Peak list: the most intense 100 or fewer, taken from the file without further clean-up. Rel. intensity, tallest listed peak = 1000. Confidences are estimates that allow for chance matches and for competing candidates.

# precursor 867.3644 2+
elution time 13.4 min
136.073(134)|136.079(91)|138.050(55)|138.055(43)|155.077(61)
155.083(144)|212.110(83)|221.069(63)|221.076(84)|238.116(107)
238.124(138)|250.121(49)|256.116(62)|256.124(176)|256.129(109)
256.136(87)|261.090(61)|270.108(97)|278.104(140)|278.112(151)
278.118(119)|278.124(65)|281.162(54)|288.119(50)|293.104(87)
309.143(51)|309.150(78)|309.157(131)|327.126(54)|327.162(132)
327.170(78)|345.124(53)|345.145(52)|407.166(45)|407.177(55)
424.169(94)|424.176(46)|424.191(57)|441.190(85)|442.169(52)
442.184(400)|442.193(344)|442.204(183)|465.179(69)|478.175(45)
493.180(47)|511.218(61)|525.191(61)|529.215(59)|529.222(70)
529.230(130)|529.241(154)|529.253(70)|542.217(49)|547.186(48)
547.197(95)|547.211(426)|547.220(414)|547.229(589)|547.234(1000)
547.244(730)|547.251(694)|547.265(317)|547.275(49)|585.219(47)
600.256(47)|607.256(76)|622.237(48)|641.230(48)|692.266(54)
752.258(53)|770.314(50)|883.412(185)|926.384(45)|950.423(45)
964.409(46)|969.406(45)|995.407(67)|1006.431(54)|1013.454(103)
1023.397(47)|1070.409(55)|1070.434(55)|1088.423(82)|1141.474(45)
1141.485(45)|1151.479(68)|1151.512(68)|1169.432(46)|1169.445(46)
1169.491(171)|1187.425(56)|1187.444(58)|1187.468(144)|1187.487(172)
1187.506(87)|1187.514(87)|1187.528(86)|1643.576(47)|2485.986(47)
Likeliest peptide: YNYEAESSSGVPGTADS (confidence 90%)
PTMs: none; Calculated mass: 1732.7064 Da; Share of listed intensity explained: 19%; Backbone bonds with an ion: 6 of 16; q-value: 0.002; Taxon: Homo sapiens; Measured neutral mass: 1732.714 Da
Ions assigned: 136.073 is immonium Y, 221.076 is y(2), 250.121 is a(2), 261.090 is b(2)-NH3, 278.112 is b(2), 441.190 is b(3), 529.222 is y(6)-H2O, 547.234 is y(6), 770.314 is b(6), 926.384 is b(8)-H2O, 964.409 is y(11), 1070.409 is b(10)-H2O, 1088.423 is b(10), 1169.491 is b(11)-H2O, 1187.487 is b(11)

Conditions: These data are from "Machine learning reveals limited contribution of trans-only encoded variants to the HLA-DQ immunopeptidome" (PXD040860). Species of origin: Homo sapiens. Conditions of this sample: run type: fraction series; strain: IHW09052; material: HLA-homozygous B lymphoblastoid cells; medium: RPMI with 15% fetal bovine serum and sodium pyruvate; extract: HLA-DQ-bound peptides (SPVL3 antibody affinity eluate); fraction: RP-HPLC fraction 18. Measurement was carried out with no protease digestion. The instrument in this experiment was TripleTOF 5600.